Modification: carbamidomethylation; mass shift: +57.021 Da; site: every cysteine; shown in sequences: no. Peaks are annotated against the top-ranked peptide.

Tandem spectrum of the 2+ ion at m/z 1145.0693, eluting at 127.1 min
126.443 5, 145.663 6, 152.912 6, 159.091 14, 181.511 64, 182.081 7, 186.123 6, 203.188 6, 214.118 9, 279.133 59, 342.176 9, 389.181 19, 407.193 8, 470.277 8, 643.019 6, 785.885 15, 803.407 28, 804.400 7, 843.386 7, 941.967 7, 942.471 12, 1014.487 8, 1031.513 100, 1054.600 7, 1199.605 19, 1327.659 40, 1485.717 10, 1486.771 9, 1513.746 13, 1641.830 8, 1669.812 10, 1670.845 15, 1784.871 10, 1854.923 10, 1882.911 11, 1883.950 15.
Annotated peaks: 1031.513 [b9], 279.133 [y2], 1327.659 [b12], 803.407 [b7], 1199.605 [b11], 389.181 [y3-H2O], 785.885 [b14 2+], 159.091 [immonium W], 1513.746 [b13], 942.471 [b17 2+ 13C], 1882.911 [b17], 1669.812 [b15], 342.176 [int NVQ], 214.118 [int VN], 1014.487 [b9-NH3], 470.277 [b4], 1641.830 [a15], 407.193 [y3], 941.967 [b17 2+], 182.081 [y1], 186.123 [int VN-CO]
Putative peptide: RALEAFDLDPAQWGVNVQPY (99%)
Modifications: none
Molecular formula: C105H153N27O31
Error: +0.6 ppm
Intensity explained: 69%
Cleavages seen: 11 of 19
From protein: Serine hydroxymethyltransferase, mitochondrial (SHMT2, P34897)
Protein's organism: Homo sapiens
Precursor neutral mass: 2288.124 Da
Specificity: one end was not made by the enzyme
Stretches of unproven order: R1-E4, A5-D7, L8-D9, P10-A11, N16-V17

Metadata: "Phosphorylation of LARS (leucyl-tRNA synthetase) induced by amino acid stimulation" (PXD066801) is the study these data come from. Organism: Homo sapiens. Experimental condition: strain: HEK293T; material: cells; genotype: overexpression of FLAG-tagged LARS; extract: anti-FLAG affinity purification, in-gel digest of LARS band. Protein cleavage by trypsin. Run on Orbitrap Eclipse.